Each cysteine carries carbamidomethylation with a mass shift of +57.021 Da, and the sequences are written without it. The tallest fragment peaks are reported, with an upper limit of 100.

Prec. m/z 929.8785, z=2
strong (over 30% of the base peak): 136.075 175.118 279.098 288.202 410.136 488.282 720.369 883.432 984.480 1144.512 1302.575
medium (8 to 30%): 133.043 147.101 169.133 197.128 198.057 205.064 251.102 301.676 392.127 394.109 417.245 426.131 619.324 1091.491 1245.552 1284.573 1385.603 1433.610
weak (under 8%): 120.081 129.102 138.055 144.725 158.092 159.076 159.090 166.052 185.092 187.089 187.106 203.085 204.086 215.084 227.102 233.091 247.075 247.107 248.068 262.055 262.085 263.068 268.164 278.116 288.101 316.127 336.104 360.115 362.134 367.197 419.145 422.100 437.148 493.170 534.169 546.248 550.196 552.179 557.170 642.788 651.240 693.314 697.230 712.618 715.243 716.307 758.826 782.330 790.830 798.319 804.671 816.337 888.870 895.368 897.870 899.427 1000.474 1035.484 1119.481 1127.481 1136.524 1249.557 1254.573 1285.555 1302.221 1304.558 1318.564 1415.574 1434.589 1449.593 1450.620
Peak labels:
1302.575,y11
1144.512,y9
279.098,b2
288.202,y2
136.075,imm Y
984.480,y8
720.369,y6
883.432,y7
175.118,y1
410.136,b3
488.282,y4
619.324,y5
1245.552,y10
417.245,y3
1284.573,y11-H2O
251.102,a2
133.043,imm C(cam)
394.109,int. DMM[Oxidation]
205.064,int. M[Oxidation]G
392.127,b3-H2O
758.826,y13-CH4SO²⁺
897.870,prec-CH4SO²⁺
557.170,b4
550.196,b5-CH4SO
1285.555,y11-NH3
336.104,int. MM[Oxidation]G
203.085,int. MA
651.240,b6-CH4SO
697.230,b6-H2O
159.076,int. GT
790.830,y13²⁺
437.148,int. MM[Oxidation]GT
642.788,y11-H2O²⁺
158.092,y1-NH3
715.243,b6
262.085,int. TC
1127.481,y9-NH3
716.307,y12-H2O²⁺
247.075,int. DM
Rank 1: YDMM[Oxidation]GTCTYTMAELR (prob. 0.80); or YDM[Oxidation]MGTCTYTMAELR (prob. 0.20)
These differ only in where the modification sits.
Protein: Mucin-2 (Fcgbpl1, E9PVG8)
Residues: 72-86

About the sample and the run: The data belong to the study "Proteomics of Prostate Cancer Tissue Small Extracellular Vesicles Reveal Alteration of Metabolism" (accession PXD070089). The sample was sourced from Mus musculus. The study compares the proteome of small extracellular vesicles isolated from orthotopic prostate tumours in nude mice with those from normal prostate tissue, to find metabolic changes linked to prostate cancer. Tumours came from implanted luciferase-labelled prostate cancer cells, and tissues were harvested after four weeks. Sample details: material: prostate tissue small extracellular vesicles; extract: ultracentrifugation with iodixanol density cushion. The proteins had been digested by trypsin. Spectra were recorded on Q Exactive HF using HCD fragmentation.